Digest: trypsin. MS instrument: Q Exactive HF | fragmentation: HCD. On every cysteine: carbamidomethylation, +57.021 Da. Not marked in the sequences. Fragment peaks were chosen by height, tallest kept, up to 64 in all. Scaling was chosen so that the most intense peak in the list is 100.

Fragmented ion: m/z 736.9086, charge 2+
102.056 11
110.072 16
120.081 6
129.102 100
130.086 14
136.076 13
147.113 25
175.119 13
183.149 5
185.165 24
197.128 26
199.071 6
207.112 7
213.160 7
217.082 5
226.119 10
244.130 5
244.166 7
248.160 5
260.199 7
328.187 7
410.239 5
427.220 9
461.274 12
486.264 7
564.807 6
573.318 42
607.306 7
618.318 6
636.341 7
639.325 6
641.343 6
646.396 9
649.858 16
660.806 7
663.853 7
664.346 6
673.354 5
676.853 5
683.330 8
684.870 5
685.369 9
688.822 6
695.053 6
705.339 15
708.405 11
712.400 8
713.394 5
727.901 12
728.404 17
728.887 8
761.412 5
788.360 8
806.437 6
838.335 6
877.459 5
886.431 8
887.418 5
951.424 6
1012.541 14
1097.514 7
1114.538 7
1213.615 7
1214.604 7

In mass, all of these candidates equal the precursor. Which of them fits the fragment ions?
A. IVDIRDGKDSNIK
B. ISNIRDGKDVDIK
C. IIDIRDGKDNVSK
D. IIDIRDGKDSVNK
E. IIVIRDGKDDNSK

IVDIRDGKDSNIK, option A. Matched ions (b and y): 12 for A, 5 for B, 2 for C, 2 for D and 2 for E.

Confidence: very high
Fragment ions: 147.113 is y1 +K; 260.199 is y2 +I; 461.274 is y4 +SN; 761.412 is y7 +GKD; 573.318 is y10²⁺ +IRD; 213.160 is b2 +IV; 328.187 is b3 +D; 712.400 is b6 +IRD; 1012.541 is b9 +GKD; 1213.615 is b11 +SN; 607.306 is b11²⁺; 663.853 is b12²⁺ +I; 129.102 is y1-H2O; 130.086 is y1-NH3; 564.807 is y10-NH3²⁺; 185.165 is a2; 727.901 is prec-H2O²⁺; 728.404 is prec-H2O²⁺ iso1